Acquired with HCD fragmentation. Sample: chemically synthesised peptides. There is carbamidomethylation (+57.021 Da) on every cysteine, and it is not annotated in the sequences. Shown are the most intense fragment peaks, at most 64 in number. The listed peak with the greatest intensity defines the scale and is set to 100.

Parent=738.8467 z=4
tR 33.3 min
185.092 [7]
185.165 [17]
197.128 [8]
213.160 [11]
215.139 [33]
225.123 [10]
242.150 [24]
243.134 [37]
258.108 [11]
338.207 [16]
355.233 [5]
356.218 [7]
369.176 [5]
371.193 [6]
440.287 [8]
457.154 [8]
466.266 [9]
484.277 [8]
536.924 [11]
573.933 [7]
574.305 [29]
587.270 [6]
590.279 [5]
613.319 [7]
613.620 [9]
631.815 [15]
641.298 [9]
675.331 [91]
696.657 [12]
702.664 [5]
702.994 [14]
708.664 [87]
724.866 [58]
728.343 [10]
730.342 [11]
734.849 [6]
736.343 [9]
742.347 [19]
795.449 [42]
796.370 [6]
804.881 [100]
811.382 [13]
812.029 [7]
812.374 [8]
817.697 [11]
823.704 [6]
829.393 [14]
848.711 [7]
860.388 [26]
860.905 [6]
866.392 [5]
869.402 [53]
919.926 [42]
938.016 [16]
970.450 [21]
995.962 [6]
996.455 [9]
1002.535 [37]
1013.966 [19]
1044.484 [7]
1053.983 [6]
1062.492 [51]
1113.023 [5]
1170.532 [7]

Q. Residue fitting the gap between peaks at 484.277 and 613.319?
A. Taking the difference yields 129.042, in agreement with glutamate (E), residue mass 129.043.

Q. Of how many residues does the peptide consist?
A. 25 residues long.

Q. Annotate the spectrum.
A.
ion	m/z
internal PS	185.09
a(2)	215.14
b(2)-H2O	225.12
internal LQ	242.15
b(2)	243.13
internal QE	258.11
b(3)-H2O	338.21
internal LLQ	355.23
b(3)	356.22
internal LQE	371.19
b(4)-H2O	466.27
b(4)	484.28
y(13) 3+	536.92
y(9) 2+	574.31
b(5)	613.32
y(15) 3+	613.62
y(10) 2+	631.82
y(11) 2+	675.33
y(18) 3+	708.66
y(12) 2+	724.87
b(6)	728.34
y(19) 3+	742.35
y(13)-NH3 2+	796.37
y(13) 2+	804.88
b(7)-H2O	811.38
b(7)-NH3	812.37
y(21) 3+	823.70
b(7)	829.39
y(22) 3+	866.39
y(14) 2+	869.40
y(15) 2+	919.93
y(16) 2+	970.45
b(9)-NH3	996.46
y(17) 2+	1013.97
y(18)-NH3 2+	1053.98
y(18) 2+	1062.49
y(19) 2+	1113.02
y(20) 2+	1170.53

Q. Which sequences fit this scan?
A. ELLQEDTPSTTECVSDSLQHRYTSR
Confidence: 99%
Also possible: nothing close